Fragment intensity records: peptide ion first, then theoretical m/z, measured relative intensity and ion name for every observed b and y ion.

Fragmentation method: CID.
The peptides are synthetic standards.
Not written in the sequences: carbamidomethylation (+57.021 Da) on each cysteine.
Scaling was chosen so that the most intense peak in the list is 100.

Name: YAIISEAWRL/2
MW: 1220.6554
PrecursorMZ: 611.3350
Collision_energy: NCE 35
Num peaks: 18
235.108 15 b2
288.203 13 y2
348.192 22 b3
381.201 2 y6 2+
461.276 12 b4
474.282 15 y3
494.285 14 y8 2+
545.319 100 y4
548.308 8 b5
674.362 9 y5
677.350 6 b6
748.388 8 b7
761.394 52 y6
874.478 30 y7
934.467 7 b8
987.562 14 y8
1058.599 2 y9
1090.568 4 b9

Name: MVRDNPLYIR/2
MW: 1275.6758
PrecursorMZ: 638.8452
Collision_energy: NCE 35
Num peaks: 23
231.116 3 b2
288.203 8 y2
308.647 1 b5 2+
357.174 5 b6 2+
387.217 12 b3
388.227 3 y6 2+
413.716 3 b7 2+
451.266 14 y3
495.247 10 b8 2+
502.244 70 b4
523.791 11 y8 2+
551.789 3 b9 2+
564.350 8 y4
573.325 14 y9 2+
616.287 46 b5
661.403 46 y5
713.340 2 b6
775.446 100 y6
826.424 37 b7
890.473 48 y7
989.487 47 b8
1046.574 3 y8
1102.571 46 b9

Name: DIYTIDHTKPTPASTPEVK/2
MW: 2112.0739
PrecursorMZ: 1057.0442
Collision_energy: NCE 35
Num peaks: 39
392.182 3 b3
472.277 23 y4
493.229 11 b4
573.324 5 y5
577.824 1 y11 2+
606.313 3 b5
643.325 1 b11 2+
660.356 8 y6
696.878 27 y13 2+
721.340 6 b6
731.393 3 y7
754.391 7 y14 2+
770.886 2 b14 2+
810.933 6 y15 2+
821.410 4 b15 2+
828.446 28 y8
858.399 16 b7
861.457 11 y16 2+
869.936 4 b16 2+
929.494 4 y9
934.457 25 b17 2+
942.989 14 y17 2+
959.447 29 b8
983.991 36 b18 2+
999.531 33 y18 2+
1026.547 100 y10
1087.542 38 b9
1154.642 29 y11
1184.595 1 b10
1255.689 25 y12
1285.642 17 b11
1392.748 38 y13
1453.732 10 b13
1507.775 19 y14
1540.764 8 b14
1620.859 3 y15
1641.812 21 b15
1721.907 1 y16
1867.907 2 b17

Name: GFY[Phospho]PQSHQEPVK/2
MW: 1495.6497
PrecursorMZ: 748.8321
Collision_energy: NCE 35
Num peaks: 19
343.234 10 y3
448.127 45 b3
449.168 6 b7 2+
472.277 4 y4
525.272 13 y9 2+
600.335 6 y5
646.787 25 y10 2+
673.238 5 b5
675.779 4 b11 2+
720.321 2 y11 2+
737.394 8 y6
824.426 12 y7
897.329 6 b7
952.485 2 y8
1025.388 6 b8
1049.537 100 y9
1154.430 21 b9
1292.567 1 y10
1350.551 8 b11

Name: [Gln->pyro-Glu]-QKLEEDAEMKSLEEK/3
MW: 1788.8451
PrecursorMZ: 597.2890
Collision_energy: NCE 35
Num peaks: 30
240.134 16 b2
259.645 3 y4 2+
276.155 19 y2
353.218 9 b3
367.208 2 y6 2+
405.198 2 y3
432.728 33 y7 2+
482.261 9 b4
497.250 2 y8 2+
518.282 5 y4
532.768 59 y9 2+
590.282 12 y10 2+
605.314 24 y5
611.304 4 b5
636.792 1 b11 2+
654.803 36 y11 2+
693.334 3 b12 2+
719.324 56 y12 2+
726.330 22 b6
733.409 13 y6
757.856 22 b13 2+
775.866 100 y13 2+
797.368 5 b7
822.377 5 b14 2+
864.450 9 y7
926.410 16 b8
993.492 2 y8
1057.451 7 b9
1064.529 2 y9
1185.546 2 b10

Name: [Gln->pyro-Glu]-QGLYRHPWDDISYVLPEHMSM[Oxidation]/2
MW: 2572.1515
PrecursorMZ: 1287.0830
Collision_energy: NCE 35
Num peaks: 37
521.185 11 y4
601.309 12 b5
650.227 2 y5
682.823 1 b11 2+
726.339 2 b12 2+
738.368 17 b6
747.280 64 y6
807.870 3 b13 2+
835.421 1 b7
857.405 9 b14 2+
860.364 31 y7
913.947 3 b15 2+
959.432 10 y8
1021.500 7 b8
1026.994 3 b17 2+
1064.983 4 y17 2+
1095.524 35 b18 2+
1122.496 7 y9
1136.527 86 b9
1146.514 6 y18 2+
1161.044 33 b19 2+
1203.056 1 y19 2+
1204.560 14 b20 2+
1209.528 12 y10
1231.567 6 y20 2+
1251.554 60 b10
1322.612 19 y11
1364.638 13 b11
1437.639 34 y12
1451.670 4 b12
1552.666 4 y13
1614.734 16 b13
1713.802 48 b14
1826.886 100 b15
1835.798 11 y15
1923.939 1 b16
1972.857 2 y16

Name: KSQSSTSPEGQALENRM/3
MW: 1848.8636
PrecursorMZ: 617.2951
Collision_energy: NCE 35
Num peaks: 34
306.159 6 y2
310.156 3 b6 2+
331.668 6 y5 2+
344.193 5 b3
353.672 3 b7 2+
367.187 5 y6 2+
420.202 36 y3
431.225 11 b4
459.727 17 y8 2+
466.720 5 b9 2+
495.230 12 b10 2+
518.257 12 b5
524.248 16 y9 2+
549.245 97 y4
559.260 59 b11 2+
572.774 52 y10 2+
594.778 100 b12 2+
651.320 70 b13 2+
662.329 94 y5
666.814 3 y12 2+
706.337 37 b7
710.330 5 y13 2+
715.842 45 b14 2+
733.366 53 y6
772.863 19 b15 2+
803.389 3 b8
817.876 2 y15 2+
850.914 97 b16 2+
861.425 22 y7
918.446 9 y8
932.432 17 b9
989.453 9 b10
1117.512 5 b11
1188.549 6 b12

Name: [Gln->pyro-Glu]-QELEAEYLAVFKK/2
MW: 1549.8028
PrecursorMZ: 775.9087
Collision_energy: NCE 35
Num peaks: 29
241.082 2 b2
275.208 8 y2
353.237 3 y6 2+
354.166 37 b3
422.276 46 y3
434.768 3 y7 2+
483.209 41 b4
499.289 5 y8 2+
521.345 38 y4
534.808 42 y9 2+
554.246 33 b5
592.382 61 y5
599.329 26 y10 2+
655.871 28 y11 2+
683.288 57 b6
702.856 9 b12 2+
705.466 60 y6
720.393 20 y12 2+
846.352 61 b7
868.529 100 y7
959.436 39 b8
997.572 69 y8
1030.473 38 b9
1068.609 85 y9
1129.541 18 b10
1197.651 14 y10
1276.610 2 b11
1310.735 2 y11
1404.705 4 b12

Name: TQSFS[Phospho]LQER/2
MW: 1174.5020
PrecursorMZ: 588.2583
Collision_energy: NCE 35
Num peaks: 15
175.119 2 y1
230.114 49 b2
304.162 11 y2
317.146 8 b3
432.220 19 y3
464.214 4 b4
473.705 2 y7 2+
537.734 4 y8 2+
545.304 11 y4
712.303 20 y5
744.296 1 b6
859.371 16 y6
872.355 3 b7
946.403 100 y7
1001.398 2 b8